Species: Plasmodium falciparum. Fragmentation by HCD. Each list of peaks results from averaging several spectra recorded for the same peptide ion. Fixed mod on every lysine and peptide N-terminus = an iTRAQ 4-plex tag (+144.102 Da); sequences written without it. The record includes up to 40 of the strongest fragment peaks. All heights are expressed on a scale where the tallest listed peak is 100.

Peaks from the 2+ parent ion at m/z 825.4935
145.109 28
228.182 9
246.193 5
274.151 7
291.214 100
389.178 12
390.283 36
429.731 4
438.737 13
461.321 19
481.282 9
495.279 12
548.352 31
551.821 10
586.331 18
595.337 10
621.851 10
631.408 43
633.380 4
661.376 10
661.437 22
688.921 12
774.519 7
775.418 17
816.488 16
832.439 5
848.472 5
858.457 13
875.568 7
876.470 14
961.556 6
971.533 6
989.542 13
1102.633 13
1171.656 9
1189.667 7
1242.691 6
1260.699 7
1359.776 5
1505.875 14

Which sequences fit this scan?
* EDKNTILSAVK | 99%

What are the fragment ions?
291.214: y(1) | 631.408: y(9)^2 | 390.283: y(2) | 548.352: y(4) | 145.109: intact tag | 661.437: y(5) | 461.321: y(3) | 586.331: b(8)-H2O^2 | 775.418: b(4) | 816.488: parent-H2O^2 | 876.470: b(5) | 989.542: b(6) | 858.457: b(5)-H2O | 438.737: b(5)^2 | 1102.633: b(7) | 389.178: b(2) | 688.921: y(10)^2 | 495.279: b(6)^2 | 551.821: b(7)^2 | 621.851: b(9)-H2O^2 | 595.337: b(8)^2 | 661.376: b(3) | 1171.656: b(8)-H2O | 774.519: y(6) | 274.151: b(1) | 1260.699: b(9) | 875.568: y(7) | 1189.667: b(8) | 1242.691: b(9)-H2O | 961.556: a(6) | 971.533: b(6)-H2O | 848.472: a(5) | 1359.776: b(10) | 429.731: b(5)-H2O^2 | 633.380: a(3)

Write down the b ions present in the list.
b1, b2, b3, b4, b5, b6, b7, b8, b9 and b10.

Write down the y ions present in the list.
y1, y2, y3, y4, y5, y6, y7, y9 and y10.